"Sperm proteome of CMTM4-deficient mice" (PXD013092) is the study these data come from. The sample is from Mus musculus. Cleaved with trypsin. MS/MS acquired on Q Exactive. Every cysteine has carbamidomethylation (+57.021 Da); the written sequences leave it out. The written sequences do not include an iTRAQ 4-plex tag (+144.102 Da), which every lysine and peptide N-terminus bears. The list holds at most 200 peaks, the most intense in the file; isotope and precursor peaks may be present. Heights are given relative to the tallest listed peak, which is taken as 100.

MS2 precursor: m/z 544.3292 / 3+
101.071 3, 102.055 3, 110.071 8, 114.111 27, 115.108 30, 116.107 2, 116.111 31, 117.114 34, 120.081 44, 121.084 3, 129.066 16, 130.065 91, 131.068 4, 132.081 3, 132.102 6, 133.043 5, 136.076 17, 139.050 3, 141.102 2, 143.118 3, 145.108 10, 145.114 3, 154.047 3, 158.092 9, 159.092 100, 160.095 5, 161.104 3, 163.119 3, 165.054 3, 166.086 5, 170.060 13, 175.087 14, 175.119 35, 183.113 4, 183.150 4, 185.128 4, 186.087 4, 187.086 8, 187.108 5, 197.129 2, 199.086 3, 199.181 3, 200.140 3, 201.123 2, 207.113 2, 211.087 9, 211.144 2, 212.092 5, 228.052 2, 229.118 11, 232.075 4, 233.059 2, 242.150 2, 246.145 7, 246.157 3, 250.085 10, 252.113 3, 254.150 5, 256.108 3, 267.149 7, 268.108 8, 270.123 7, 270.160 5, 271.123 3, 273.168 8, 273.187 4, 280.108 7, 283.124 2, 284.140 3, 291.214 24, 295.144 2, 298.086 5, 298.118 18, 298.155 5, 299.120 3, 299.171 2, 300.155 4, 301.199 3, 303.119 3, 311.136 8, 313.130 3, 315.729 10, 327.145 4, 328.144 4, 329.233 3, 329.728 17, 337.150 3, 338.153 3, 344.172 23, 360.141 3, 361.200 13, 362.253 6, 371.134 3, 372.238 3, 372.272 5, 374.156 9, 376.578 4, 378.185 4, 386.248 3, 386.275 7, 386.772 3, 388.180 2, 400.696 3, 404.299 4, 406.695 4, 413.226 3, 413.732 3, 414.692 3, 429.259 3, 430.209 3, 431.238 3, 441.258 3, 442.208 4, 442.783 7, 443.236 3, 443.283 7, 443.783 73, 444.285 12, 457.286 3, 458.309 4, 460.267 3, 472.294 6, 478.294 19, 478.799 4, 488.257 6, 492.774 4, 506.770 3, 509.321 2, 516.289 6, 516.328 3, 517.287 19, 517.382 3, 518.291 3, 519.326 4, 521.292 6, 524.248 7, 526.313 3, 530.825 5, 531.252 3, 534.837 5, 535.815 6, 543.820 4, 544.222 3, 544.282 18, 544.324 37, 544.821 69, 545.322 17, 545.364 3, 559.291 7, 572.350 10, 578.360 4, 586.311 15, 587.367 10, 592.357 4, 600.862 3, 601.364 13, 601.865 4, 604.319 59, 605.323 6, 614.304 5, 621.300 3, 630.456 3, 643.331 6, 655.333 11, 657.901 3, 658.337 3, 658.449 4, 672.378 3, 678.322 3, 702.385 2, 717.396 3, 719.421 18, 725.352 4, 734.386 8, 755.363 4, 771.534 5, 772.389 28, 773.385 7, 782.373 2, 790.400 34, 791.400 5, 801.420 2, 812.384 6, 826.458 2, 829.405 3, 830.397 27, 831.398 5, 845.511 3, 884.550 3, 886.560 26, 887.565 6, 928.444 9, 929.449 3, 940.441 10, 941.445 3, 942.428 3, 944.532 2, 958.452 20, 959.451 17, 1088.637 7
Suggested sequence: KQLLDW[Oxidation]LLANL, probability 90%
Modifications: oxidation on W6
Precursor mass error: -2.4 ppm
Bond coverage: 9 of 10
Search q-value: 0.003
Measured neutral mass: 1629.966 Da
Order taken from the database: K1-Q2
Identified fragments: 159.09 -> imm W, 443.78 -> b5++, 117.11 -> tag reporter, 116.11 -> tag reporter, 115.11 -> tag reporter, 114.11 -> tag reporter, 886.56 -> b5, 329.73 -> b3++, 601.36 -> b7++, 444.29 -> b5++ iso1, 229.12 -> y2-NH3, 145.11 -> cleaved tag, 1088.64 -> b6, 246.15 -> y2, 386.28 -> b4++, 132.10 -> y1, 887.57 -> b5 iso1, 535.82 -> b6-H2O++, 771.53 -> b4, 160.10 -> imm W iso1, 658.45 -> b3, 273.19 -> b2++, 592.36 -> b7-H2O++, 601.87 -> b7++ iso1, 300.16 -> y3-NH3, 101.07 -> imm Q, 657.90 -> b8++, 630.46 -> a3, 299.17 -> y3-H2O, 116.11 -> tag reporter